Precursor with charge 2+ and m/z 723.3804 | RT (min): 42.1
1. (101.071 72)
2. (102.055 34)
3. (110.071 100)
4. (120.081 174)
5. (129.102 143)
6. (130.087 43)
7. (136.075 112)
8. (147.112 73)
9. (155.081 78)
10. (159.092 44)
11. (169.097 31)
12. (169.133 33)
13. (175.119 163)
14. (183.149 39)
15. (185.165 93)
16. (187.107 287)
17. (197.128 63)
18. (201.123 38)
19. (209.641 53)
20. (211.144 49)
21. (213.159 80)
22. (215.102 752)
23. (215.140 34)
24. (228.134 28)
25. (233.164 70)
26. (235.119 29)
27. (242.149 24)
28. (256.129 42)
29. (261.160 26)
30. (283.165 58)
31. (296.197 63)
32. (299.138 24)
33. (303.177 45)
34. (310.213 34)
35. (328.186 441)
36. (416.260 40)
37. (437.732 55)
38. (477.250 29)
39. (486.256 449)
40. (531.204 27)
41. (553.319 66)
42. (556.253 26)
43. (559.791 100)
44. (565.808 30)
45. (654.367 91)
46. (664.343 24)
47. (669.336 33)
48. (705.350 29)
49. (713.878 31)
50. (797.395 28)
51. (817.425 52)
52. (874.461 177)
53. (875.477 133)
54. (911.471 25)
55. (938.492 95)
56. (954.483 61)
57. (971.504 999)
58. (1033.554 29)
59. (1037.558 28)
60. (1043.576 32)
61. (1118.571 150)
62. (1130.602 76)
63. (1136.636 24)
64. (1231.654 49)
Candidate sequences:
  DVLFPGYTHLQR [high]
Modified residues: none | Chemical formula: C67H100N18O18 | Calculated mass: 1444.7463 Da | Precursor error: -0.0 ppm | Intensity explained: 73% | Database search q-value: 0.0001 | Taxon: Mus musculus | Residues the ladder does not order: D1-V2
Ions assigned: 101.071 [Q immonium], 110.071 [H immonium], 120.081 [F immonium], 136.075 [Y immonium], 155.081 [int. PG], 175.119 [y1], 185.165 [int. VL-CO], 187.107 [a2], 213.159 [int. VL], 215.102 [b2], 233.164 [int. LF-CO], 242.149 [int. LQ], 261.160 [int. LF], 303.177 [y2], 328.186 [b3], 416.260 [y3], 437.732 [y7++], 477.250 [y8-H2O++], 486.256 [y8++], 553.319 [y4], 556.253 [int. PGYTH], 559.791 [y9++], 654.367 [y5], 669.336 [int. PGYTHL], 817.425 [y6], 954.483 [y8-NH3], 971.504 [y8], 1118.571 [y9], 1231.654 [y10]

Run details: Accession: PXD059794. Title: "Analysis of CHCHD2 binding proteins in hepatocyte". Species sampled: Mus musculus. The sample: material: primary hepatocytes; genotype: overexpression of human CHCHD2 (adenovirus); extract: co-immunoprecipitation eluate. Digest: trypsin. Instrument used: Q Exactive HF.